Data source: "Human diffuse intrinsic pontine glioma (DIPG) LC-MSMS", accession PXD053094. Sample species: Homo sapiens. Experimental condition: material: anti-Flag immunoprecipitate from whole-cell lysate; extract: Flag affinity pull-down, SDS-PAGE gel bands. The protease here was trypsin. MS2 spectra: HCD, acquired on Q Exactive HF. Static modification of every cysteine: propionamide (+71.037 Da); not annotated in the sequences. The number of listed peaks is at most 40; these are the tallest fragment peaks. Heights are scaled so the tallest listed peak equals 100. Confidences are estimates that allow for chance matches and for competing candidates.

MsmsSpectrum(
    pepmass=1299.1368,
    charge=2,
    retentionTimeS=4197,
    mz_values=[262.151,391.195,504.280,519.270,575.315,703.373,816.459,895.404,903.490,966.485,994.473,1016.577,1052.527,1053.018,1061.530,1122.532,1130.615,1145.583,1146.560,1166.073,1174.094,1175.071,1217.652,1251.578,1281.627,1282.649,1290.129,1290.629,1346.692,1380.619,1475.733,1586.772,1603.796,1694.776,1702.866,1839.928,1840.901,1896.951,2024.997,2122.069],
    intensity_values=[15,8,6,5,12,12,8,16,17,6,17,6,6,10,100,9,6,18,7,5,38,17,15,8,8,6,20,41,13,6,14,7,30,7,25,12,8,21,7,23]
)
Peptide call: SYGPAPGAGHVQEESNLSLQALESR (0.99)
PTMs: none; Monoisotopic mass: 2596.2518 Da; Error: +2.8 ppm; Matched intensity: 91%; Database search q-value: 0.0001; From protein: Aminoacyl tRNA synthase complex-interacting multifunctional protein 2 (AIMP2, Q13155); Protein positions: 34-58; Taxon: Homo sapiens; Measured neutral mass: 2596.259 Da; Stretches of unproven order: S1-Y2, P4-A5, G7-A8, S24-R25
Assignments: 262.151: y2; 391.195: y3; 504.280: y4; 519.270: int(PGAGHV); 575.315: y5; 703.373: y6; 816.459: y7; 895.404: b10; 903.490: y8; 966.485: a11; 994.473: b11; 1016.577: y9; 1052.527: y20-18^2; 1053.018: y20-17^2; 1061.530: y20^2; 1122.532: b12; 1130.615: y10; 1145.583: y22^2; 1174.094: y23^2; 1217.652: y11; 1251.578: b13; 1290.129: parent-18^2; 1290.629: parent-17^2; 1346.692: y12; 1380.619: b14; 1475.733: y13; 1586.772: y14-17; 1603.796: y14; 1694.776: b17; 1702.866: y15; 1839.928: y16; 1896.951: y17; 2024.997: y19; 2122.069: y20